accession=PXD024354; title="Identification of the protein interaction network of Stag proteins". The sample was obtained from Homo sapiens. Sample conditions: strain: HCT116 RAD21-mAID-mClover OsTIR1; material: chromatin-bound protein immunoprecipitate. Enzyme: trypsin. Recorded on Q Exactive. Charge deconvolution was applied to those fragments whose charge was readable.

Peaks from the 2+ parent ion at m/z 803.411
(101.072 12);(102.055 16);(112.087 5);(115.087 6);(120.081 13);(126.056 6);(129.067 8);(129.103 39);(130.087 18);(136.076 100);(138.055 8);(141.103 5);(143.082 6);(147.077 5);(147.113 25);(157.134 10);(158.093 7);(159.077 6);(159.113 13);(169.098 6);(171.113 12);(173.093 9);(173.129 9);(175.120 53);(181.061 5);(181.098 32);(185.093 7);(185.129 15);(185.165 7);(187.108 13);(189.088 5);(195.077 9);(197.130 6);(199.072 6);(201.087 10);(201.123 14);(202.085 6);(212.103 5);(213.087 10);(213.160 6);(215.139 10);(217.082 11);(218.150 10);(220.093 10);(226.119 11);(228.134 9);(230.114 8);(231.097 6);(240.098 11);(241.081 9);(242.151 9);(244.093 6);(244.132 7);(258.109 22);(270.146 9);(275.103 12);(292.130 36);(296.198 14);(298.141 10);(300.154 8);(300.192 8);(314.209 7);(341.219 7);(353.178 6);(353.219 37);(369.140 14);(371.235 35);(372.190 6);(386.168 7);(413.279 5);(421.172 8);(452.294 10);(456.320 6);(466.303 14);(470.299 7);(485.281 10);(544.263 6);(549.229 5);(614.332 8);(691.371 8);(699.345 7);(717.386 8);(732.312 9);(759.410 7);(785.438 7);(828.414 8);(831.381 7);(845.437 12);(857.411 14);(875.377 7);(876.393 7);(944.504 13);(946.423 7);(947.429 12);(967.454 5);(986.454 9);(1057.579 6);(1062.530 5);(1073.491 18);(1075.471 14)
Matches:
1) YQEQLVQEQELAK, 99%
Modified residues: none
Calculated monoisotopic mass: 1604.8046 Da
Matched intensity: 30%
Bond coverage: 7 of 12
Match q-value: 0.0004
From protein: Condensin-2 complex subunit D3 (NCAPD3, P42695)
Position in protein: 1259-1271
Organism: Homo sapiens
Neutral mass: 1604.807 Da
Fragment annotation:
| m/z | ion |
|---|---|
| 136.076 | immonium Y |
| 129.103 | y1-H2O+ |
| 292.130 | b2+ |
| 147.113 | y1+ |
| 130.087 | y1-NH3+ |
| 102.055 | immonium E |
| 201.123 | y2-NH3+ |
| 944.504 | y8+ |
| 101.072 | immonium Q |
| 845.437 | y7+ |
| 275.103 | b2-NH3+ |
| 218.150 | y2+ |
| 828.414 | y7-NH3+ |
| 421.172 | b3+ |
| 341.219 | int QLV |
| 314.209 | y3-NH3+ |
| 386.168 | int QEQ |
| 549.229 | b4+ |